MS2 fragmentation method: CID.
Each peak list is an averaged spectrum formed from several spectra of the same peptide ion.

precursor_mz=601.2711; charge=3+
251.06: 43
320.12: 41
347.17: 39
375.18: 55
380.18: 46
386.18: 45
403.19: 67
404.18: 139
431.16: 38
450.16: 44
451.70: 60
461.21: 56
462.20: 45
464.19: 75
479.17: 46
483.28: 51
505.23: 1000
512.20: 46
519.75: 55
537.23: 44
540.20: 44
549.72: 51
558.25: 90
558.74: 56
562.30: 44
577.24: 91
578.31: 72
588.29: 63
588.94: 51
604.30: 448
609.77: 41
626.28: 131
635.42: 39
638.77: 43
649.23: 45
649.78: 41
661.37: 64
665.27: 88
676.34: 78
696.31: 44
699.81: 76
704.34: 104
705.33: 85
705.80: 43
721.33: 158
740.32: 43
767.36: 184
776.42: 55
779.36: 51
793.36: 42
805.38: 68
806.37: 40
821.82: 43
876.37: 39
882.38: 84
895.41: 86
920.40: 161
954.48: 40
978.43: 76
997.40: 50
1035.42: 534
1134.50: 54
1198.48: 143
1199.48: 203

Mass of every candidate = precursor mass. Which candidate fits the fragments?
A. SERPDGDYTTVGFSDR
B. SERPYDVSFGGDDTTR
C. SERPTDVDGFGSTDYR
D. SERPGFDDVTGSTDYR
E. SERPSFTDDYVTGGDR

E = SERPSFTDDYVTGGDR.

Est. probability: 99%
Peak assignments: 505.23 is y5; 1035.42 is b9; 604.30 is y6; 1199.48 is b10 M+1; 767.36 is y7; 920.40 is b8; 1198.48 is b10; 404.18 is y4; 704.34 is b6; 705.33 is b6 M+1; 882.38 is y8; 676.34 is a6; 699.81 is b12^2+; 805.38 is b7; 403.19 is b7^2+; 451.70 is b8-H2O^2+; 375.18 is y7-H2O^2+; 549.72 is y10^2+; 997.40 is y9; 479.17 is int FTDD; 386.18 is y4-H2O; 793.36 is y14^2+; 806.37 is b7 M+1; 347.17 is y3